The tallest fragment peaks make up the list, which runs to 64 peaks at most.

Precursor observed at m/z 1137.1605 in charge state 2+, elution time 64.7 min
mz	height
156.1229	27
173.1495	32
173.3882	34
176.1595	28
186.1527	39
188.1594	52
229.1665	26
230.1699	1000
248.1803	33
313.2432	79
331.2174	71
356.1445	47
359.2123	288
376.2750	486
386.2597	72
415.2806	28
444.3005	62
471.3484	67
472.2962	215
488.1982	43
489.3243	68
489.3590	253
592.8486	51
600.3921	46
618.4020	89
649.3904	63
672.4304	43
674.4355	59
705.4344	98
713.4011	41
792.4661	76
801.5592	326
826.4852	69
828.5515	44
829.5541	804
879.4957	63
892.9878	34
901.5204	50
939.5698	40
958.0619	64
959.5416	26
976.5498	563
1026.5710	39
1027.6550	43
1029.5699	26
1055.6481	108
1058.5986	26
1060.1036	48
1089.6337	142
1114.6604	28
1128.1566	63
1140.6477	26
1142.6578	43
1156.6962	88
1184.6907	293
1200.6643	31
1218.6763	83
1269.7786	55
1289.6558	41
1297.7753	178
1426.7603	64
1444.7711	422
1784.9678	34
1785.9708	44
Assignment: [+229.1629]-ELK[+229.1629]PEELPSSSEIK[+229.1629]
Est. probability: 99%
Next best: -
Formula: C93[13C]12H176N19[15N]3O32
Theoretical neutral mass: 2272.3135 Da
Share of listed intensity explained: 85%
Bond coverage: 12 of 13
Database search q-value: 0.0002
Protein match: Bent, isoform F (bt, D1YSG0)
Organism: Drosophila melanogaster
Measured neutral mass: 2272.306 Da
Order taken from the database: P4-E5
Assigned peaks: [(230.1699, "cleaved tag"), (331.2174, "a1"), (356.1445, "internal PEE"), (359.2123, "b1"), (376.2750, "y1"), (444.3005, "a2"), (471.3484, "y2-H2O"), (472.2962, "b2"), (488.1982, "internal PSSSE"), (489.3590, "y2"), (600.3921, "y3-H2O"), (618.4020, "y3"), (649.3904, "b7^2+"), (705.4344, "y4"), (713.4011, "internal K[+229.1629]PEE"), (792.4661, "y5"), (801.5592, "a3"), (829.5541, "b3"), (879.4957, "y6"), (892.9878, "b12^2+"), (901.5204, "y12^2+"), (958.0619, "y13^2+"), (976.5498, "y7"), (1027.6550, "a5"), (1055.6481, "b5"), (1089.6337, "y8"), (1128.1566, "parent-H2O^2+"), (1156.6962, "a6"), (1184.6907, "b6"), (1200.6643, "y9-H2O"), (1218.6763, "y9"), (1269.7786, "a7"), (1297.7753, "b7"), (1426.7603, "y11-H2O"), (1444.7711, "y11"), (1784.9678, "b12"), (1785.9708, "b12 iso1")]

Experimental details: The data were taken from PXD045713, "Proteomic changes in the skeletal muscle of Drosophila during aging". Origin (species): Drosophila melanogaster. Recorded for this sample: run type: fraction series; strain: w1118; material: thorax (skeletal muscle), male; mixed conditions: age 1 week and 8 weeks; fraction: 9. Proteins were subjected to digestion with trypsin. How were the spectra acquired? On Orbitrap Fusion, using HCD.